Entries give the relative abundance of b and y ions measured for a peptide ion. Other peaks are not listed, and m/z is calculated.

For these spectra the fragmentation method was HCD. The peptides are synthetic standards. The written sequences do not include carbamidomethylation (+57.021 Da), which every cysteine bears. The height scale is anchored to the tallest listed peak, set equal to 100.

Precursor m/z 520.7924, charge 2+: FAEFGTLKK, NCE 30
147.113 : 16 "y1+", 219.113 : 85 "b2+", 275.208 : 10 "y2+", 347.218 : 4 "y6++", 348.155 : 33 "b3+", 388.292 : 5 "y3+", 411.740 : 15 "y7++", 447.258 : 34 "y8++", 489.340 : 6 "y4+", 546.361 : 35 "y5+",
693.429 : 63 "y6+", 822.472 : 100 "y7+", 893.509 : 48 "y8+"

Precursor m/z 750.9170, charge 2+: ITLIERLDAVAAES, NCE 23
215.139 : 15 "b2+", 235.092 : 31 "y2+", 306.130 : 20 "y3+", 377.167 : 46 "y4+", 476.235 : 11 "y5+", 513.303 : 27 "b9++", 562.837 : 41 "b10++", 598.356 : 94 "b11++", 633.874 : 85 "b12++", 698.396 : 97 "b13++",
954.562 : 22 "b8+", 1025.599 : 27 "b9+", 1124.667 : 100 "b10+", 1195.704 : 58 "b11+", 1266.742 : 48 "b12+"

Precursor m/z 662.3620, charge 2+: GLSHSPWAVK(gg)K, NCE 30
147.113 : 14 "y1+", 171.113 : 6 "b2+", 258.145 : 2 "b3+", 389.251 : 57 "y2+", 395.204 : 19 "b4+", 421.748 : 2 "y6++", 482.236 : 57 "b5+", 488.319 : 18 "y3+", 533.793 : 25 "y8++", 559.356 : 17 "y4+",
577.309 : 27 "y9++", 579.289 : 2 "b6+", 589.309 : 5 "b10++", 633.851 : 10 "y10++", 745.436 : 7 "y5+", 765.368 : 9 "b7+", 836.405 : 14 "b8+", 842.488 : 100 "y6+", 929.520 : 54 "y7+", 935.473 : 27 "b9+",
1066.579 : 6 "y8+", 1153.611 : 5 "y9+", 1177.611 : 10 "b10+"

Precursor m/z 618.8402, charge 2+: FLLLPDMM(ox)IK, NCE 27
261.160 : 58 "b2+", 374.244 : 52 "b3+", 375.680 : 11 "y6++", 407.232 : 1 "y3+", 432.222 : 3 "y7++", 487.328 : 5 "b4+", 538.273 : 5 "y4+", 653.300 : 2 "y5+", 750.352 : 100 "y6+", 863.437 : 25 "y7+",
976.521 : 36 "y8+", 1089.605 : 1 "y9+"

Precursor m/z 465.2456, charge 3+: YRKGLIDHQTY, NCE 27
182.081 : 62 "y1+", 253.148 : 2 "b4++", 283.129 : 38 "y2+", 309.690 : 8 "b5++", 320.172 : 3 "b2+", 366.232 : 7 "b6++", 411.187 : 2 "y3+", 423.745 : 3 "b7++", 448.267 : 5 "b3+", 492.275 : 86 "b8++",
505.288 : 4 "b4+", 556.304 : 100 "b9++", 606.828 : 88 "b10++", 615.833 : 16 "y10++", 618.372 : 8 "b5+", 663.273 : 10 "y5+", 731.456 : 2 "b6+", 776.357 : 7 "y6+", 846.483 : 7 "b7+", 983.542 : 3 "b8+"

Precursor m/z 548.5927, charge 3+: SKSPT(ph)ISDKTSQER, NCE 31
175.119 : 11 "y1+", 200.613 : 4 "b4++", 216.134 : 100 "b2+", 303.166 : 34 "b3+", 304.162 : 6 "y2+", 374.701 : 18 "y6++", 400.219 : 14 "b4+", 432.220 : 17 "y3+", 475.731 : 29 "y8++", 519.252 : 43 "y4+",
532.273 : 36 "y9++", 620.300 : 80 "y5+", 671.306 : 17 "y11++", 714.822 : 53 "y12++", 748.395 : 24 "y6+", 863.422 : 18 "y7+", 950.454 : 46 "y8+", 1063.538 : 25 "y9+"